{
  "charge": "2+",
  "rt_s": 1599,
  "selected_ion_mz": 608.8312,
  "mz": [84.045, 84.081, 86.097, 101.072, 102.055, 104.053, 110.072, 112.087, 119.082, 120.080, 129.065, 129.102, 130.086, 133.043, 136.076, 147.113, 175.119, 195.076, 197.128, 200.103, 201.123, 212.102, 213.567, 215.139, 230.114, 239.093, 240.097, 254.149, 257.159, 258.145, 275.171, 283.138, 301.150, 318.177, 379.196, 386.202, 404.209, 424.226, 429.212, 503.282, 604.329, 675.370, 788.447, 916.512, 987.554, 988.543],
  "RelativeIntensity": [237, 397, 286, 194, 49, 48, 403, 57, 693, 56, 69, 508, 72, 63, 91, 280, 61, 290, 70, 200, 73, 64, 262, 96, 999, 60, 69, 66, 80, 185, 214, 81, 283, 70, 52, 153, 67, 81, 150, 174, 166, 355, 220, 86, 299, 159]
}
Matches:
- TQAQIATVEQK (0.99)
Modified residues: none
Precursor mass error: +1.6 ppm
Share of listed intensity explained: 68%
Cleavages seen: 9 of 10
Measured neutral mass: 1215.648 Da
Annotation: 84.045 (imm. E-H2O), 84.081 (imm. K-NH3), 86.097 (imm. L/I), 101.072 (imm. Q), 102.055 (imm. E), 129.102 (y1-H2O), 130.086 (y1-NH3), 147.113 (y1), 200.103 (internal-QA), 201.123 (internal-TV), 212.102 (b2-H2O), 230.114 (b2), 257.159 (y2-H2O), 258.145 (y2-NH3), 275.171 (y2), 283.138 (b3-H2O), 301.150 (b3), 386.202 (y3-H2O), 404.209 (y3), 429.212 (b4), 503.282 (y4), 604.329 (y5), 675.370 (y6), 788.447 (y7), 916.512 (y8), 987.554 (y9)

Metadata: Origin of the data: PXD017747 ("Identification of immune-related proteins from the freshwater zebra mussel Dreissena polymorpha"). Sample organism: Dreissena polymorpha. Digested with trypsin. Tandem mass spectra were obtained on Q Exactive HF.